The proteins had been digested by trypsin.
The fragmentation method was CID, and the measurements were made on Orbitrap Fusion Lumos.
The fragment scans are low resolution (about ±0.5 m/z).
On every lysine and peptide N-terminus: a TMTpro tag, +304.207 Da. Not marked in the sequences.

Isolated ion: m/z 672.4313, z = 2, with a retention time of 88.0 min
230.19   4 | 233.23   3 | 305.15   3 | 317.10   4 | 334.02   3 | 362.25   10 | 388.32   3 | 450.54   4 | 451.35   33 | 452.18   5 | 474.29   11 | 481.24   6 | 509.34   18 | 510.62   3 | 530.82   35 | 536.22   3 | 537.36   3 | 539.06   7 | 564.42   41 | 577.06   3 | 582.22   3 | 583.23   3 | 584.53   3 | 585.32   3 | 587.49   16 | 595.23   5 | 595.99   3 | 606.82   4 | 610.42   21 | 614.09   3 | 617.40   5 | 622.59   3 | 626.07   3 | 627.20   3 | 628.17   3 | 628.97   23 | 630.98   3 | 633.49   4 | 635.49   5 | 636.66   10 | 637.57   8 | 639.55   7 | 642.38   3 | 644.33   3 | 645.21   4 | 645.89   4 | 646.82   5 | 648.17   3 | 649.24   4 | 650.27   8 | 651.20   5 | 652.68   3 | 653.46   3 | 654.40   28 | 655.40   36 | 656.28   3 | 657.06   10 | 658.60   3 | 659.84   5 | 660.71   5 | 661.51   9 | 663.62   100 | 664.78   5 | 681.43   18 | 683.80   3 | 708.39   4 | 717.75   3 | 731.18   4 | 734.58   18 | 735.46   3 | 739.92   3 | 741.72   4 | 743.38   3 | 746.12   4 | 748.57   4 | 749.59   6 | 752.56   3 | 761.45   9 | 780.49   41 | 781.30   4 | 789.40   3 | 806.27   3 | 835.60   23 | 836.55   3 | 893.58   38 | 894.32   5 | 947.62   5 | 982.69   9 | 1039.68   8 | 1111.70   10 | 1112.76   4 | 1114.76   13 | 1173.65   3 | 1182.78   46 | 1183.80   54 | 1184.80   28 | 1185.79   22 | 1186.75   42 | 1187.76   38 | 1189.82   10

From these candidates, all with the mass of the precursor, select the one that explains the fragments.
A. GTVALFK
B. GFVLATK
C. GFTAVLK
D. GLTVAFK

C
How many b and y ions match? 6 for A, 6 for B, 12 for C and 5 for D.

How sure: confident
Peak labels:
ion	m/z
b1	362.25
y1	451.35
y1 iso1	452.18
b2	509.34
y2	564.42
b3	610.42
a4	653.46
precursor-18^2	663.62
b4	681.43
y4	734.58
y4 iso1	735.46
b5	780.49
b5 iso1	781.30
y5	835.60
y5 iso1	836.55
b6	893.58
y6	982.69